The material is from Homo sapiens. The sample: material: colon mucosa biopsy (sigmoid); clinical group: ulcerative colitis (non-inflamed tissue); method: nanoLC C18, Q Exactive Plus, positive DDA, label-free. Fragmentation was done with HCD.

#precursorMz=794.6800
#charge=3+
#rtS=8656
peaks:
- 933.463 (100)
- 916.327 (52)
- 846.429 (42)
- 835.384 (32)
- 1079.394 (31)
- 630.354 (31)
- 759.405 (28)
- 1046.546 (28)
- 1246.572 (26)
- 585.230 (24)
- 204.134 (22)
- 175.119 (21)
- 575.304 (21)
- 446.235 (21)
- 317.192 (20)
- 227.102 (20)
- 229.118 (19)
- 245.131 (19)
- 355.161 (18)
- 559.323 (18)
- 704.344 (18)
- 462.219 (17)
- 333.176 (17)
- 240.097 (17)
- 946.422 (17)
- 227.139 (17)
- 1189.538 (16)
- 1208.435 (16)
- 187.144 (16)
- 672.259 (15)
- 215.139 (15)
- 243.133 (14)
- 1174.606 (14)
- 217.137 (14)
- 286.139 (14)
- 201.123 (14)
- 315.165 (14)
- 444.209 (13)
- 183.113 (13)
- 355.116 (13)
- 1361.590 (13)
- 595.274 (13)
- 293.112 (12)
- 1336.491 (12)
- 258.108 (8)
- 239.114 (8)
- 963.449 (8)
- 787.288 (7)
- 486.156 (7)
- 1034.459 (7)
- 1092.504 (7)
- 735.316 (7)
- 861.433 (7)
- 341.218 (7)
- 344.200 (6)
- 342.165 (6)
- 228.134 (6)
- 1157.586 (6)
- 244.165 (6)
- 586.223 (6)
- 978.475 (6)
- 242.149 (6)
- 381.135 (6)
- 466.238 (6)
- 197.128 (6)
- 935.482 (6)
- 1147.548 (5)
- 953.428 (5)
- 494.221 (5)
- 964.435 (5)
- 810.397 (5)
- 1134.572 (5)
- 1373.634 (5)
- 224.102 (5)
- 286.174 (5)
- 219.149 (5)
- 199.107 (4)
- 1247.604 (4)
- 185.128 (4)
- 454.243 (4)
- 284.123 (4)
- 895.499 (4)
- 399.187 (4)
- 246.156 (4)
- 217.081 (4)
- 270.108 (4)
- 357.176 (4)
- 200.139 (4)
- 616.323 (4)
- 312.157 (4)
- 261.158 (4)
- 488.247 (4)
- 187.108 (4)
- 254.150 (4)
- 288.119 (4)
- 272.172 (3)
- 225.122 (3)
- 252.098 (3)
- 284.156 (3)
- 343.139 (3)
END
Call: C(+57.02)GHMVSDEYEQLSSEALEAAR [99%]
Mods: carbamidomethylation on C1 | Molecular formula: C97H152N28O38S2 | Cleavages seen: 18 of 20 | Observed mass: 2381.018 Da
Labelled peaks:
- y1, 175.119
- internal LS-H2O, 183.113
- internal AL, 185.128
- internal VS, 187.108
- internal LS, 201.123
- internal LE-CO, 215.139
- internal SE, 217.081
- internal LE-H2O, 225.122
- internal EQ-H2O, 240.097
- internal QL, 242.149
- internal LE, 243.133
- y2, 246.156
- internal EQ, 258.108
- internal SEA-H2O, 270.108
- internal SEA, 288.119
- internal EY, 293.112
- y3, 317.192
- b3, 355.116
- y4, 446.235
- b4, 486.156
- y5, 559.323
- b5, 585.230
- y6, 630.354
- b6, 672.259
- y7, 759.405
- b7, 787.288
- y8, 846.429
- b8, 916.327
- y9, 933.463
- y10, 1046.546
- b9, 1079.394
- y11-NH3, 1157.586
- y11, 1174.606
- b10, 1208.435
- b11, 1336.491